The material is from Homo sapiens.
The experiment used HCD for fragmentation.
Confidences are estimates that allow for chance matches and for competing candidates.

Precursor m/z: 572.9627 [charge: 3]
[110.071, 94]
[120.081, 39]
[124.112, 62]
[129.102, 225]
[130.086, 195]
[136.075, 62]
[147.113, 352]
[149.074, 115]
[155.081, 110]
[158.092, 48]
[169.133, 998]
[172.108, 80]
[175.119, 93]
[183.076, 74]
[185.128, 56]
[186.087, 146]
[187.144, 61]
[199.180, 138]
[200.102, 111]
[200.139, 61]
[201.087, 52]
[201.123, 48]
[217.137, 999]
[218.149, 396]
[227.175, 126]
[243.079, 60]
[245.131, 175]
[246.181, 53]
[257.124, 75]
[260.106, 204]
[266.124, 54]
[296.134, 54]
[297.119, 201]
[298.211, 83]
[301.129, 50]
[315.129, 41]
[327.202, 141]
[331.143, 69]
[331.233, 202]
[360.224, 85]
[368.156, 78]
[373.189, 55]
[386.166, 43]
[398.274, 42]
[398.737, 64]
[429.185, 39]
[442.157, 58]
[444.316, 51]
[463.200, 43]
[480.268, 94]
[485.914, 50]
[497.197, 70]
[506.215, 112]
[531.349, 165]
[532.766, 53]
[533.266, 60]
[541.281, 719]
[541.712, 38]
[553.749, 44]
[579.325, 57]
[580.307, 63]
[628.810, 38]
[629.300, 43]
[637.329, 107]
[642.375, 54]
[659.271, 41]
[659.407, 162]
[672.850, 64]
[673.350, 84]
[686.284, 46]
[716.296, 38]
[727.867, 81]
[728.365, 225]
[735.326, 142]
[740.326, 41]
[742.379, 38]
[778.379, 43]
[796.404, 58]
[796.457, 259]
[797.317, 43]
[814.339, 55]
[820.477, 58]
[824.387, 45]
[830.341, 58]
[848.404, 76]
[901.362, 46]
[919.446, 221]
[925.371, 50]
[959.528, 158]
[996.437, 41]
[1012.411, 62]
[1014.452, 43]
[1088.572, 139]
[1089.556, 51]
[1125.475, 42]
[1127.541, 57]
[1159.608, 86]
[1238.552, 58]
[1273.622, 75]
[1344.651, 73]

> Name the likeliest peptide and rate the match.
IMQANAEYHQSILAK, firm, 99%

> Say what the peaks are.
a2	217.137
y2	218.149
y1	147.113
y13-NH3^2	728.365
y1-H2O	129.102
y3	331.233
internal-NAE-H2O	297.119
y1-NH3	130.086
b2	245.131
y5	531.349
y6	659.407
y8	959.528
y9	1088.572
y11^2	637.329
y8^2	480.268
H immonium	110.071
y10	1159.608
y12^2 isotope	673.350
internal-ILA	298.211
y13-H2O^2	727.867
internal-ANA	257.124
internal-MQA	331.143
y12^2	672.850
y7^2	398.737
y10^2	580.307
Y immonium	136.075
y2-H2O	200.139
b3	373.189
y6-NH3	642.375
y4	444.316
y2-NH3	201.123
b6	629.300
internal-ANAE	386.166
internal-NAE	315.129
internal-YHQ	429.185
y11-NH3^2	628.810

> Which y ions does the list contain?
y1, y2, y3, y4, y5, y6, y7, y8, y9, y10, y11 and y12.

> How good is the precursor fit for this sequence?
The theoretical m/z is 572.9628, which gives an error of -0.1 ppm.

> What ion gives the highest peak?
The ion a2 accounts for m/z 217.137: the first 2 residues (IM), charge 1+, minus CO.